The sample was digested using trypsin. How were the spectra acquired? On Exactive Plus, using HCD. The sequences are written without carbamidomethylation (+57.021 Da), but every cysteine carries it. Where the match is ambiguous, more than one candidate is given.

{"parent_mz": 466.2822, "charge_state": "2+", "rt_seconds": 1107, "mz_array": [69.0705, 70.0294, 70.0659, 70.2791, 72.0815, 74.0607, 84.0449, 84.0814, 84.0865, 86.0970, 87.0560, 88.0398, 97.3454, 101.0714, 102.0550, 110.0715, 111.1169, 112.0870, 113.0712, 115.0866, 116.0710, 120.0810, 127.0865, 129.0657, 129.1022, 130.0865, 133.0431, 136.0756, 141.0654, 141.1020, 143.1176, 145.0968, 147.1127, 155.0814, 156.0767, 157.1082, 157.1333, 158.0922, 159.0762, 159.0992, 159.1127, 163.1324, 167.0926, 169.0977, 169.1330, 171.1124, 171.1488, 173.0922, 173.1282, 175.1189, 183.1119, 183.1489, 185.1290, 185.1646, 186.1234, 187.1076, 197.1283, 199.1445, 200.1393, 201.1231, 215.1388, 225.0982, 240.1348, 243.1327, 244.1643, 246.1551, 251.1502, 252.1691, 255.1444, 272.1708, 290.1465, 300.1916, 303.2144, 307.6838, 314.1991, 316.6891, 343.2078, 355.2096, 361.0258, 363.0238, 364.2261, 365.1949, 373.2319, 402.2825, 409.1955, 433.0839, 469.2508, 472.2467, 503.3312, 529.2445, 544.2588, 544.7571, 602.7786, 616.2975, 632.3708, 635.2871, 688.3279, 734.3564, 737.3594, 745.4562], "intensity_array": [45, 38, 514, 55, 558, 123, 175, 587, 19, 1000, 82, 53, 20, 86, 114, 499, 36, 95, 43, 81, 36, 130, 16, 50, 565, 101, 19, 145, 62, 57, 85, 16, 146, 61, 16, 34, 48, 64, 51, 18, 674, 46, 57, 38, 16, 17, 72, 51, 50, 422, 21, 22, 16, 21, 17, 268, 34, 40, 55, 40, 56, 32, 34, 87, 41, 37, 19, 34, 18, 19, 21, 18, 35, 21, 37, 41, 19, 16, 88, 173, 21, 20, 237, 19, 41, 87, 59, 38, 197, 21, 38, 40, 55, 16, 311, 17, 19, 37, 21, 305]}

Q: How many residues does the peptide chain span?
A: It contains 8 residues.

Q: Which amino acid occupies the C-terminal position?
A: The residue is arginine (R).

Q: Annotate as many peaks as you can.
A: 72.08 = imm. V | 74.06 = imm. T | 84.04 = imm. E-H2O | 84.08 = imm. K-NH3 | 86.10 = imm. L/I | 102.06 = imm. E | 112.09 = imm. R-NH3 | 157.11 = y1-H2O | 158.09 = y1-NH3 | 159.11 = a2 | 169.10 = b2-H2O | 173.13 = int(TV-CO) | 175.12 = y1 | 183.11 = int(TV-H2O) | 187.11 = b2 | 201.12 = int(TV) | 215.14 = int(IE-CO) | 243.13 = int(IE) | 252.17 = y4++ | 300.19 = b3 | 303.21 = y2 | 307.68 = y5-H2O++ | 316.69 = y5++ | 364.23 = y6-H2O++ | 373.23 = y6++ | 402.28 = y3 | 503.33 = y4 | 632.37 = y5 | 745.46 = y6

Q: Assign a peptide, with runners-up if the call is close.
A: SVIETVKR (0.99)

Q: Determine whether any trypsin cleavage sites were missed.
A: 1 left uncut: after K7.

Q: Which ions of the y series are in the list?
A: y1, y2, y3, y4, y5 and y6.

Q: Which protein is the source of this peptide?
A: Inosine-5'-monophosphate dehydrogenase (guaB, Q2RJG7), residues 256 to 263; the same sequence is also encoded elsewhere (other genes: 2).